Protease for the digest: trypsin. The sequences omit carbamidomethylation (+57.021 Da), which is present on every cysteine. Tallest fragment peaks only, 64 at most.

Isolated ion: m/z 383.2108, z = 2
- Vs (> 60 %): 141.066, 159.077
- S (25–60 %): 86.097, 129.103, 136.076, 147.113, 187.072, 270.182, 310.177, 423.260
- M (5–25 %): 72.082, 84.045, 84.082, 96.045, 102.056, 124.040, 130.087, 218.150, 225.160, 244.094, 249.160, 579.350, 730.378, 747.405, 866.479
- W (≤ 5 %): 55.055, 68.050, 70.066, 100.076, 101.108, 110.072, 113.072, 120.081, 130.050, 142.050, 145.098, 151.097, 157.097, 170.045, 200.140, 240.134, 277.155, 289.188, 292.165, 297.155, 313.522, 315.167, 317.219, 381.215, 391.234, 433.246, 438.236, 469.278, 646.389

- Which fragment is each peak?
  147.113 [y1], 310.177 [y2], 423.260 [y3], 579.350 [y5], 187.072 [b2], 244.094 [b3], 129.103 [y1-H2O], 130.087 [y1-NH3], 292.165 [y2-H2O], 438.236 [b5-H2O], 159.077 [a2], 157.097 [internal-GV], 249.160 [internal-LY-CO], 270.182 [internal-GVL], 277.155 [internal-LY], 433.246 [internal-GVLY], 72.082 [imm V], 84.045 [imm E-H2O], 84.082 [imm K-NH3], 86.097 [imm L/I], 101.108 [imm K], 102.056 [imm E], 136.076 [imm Y]

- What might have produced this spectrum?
  GEGVLYK 98%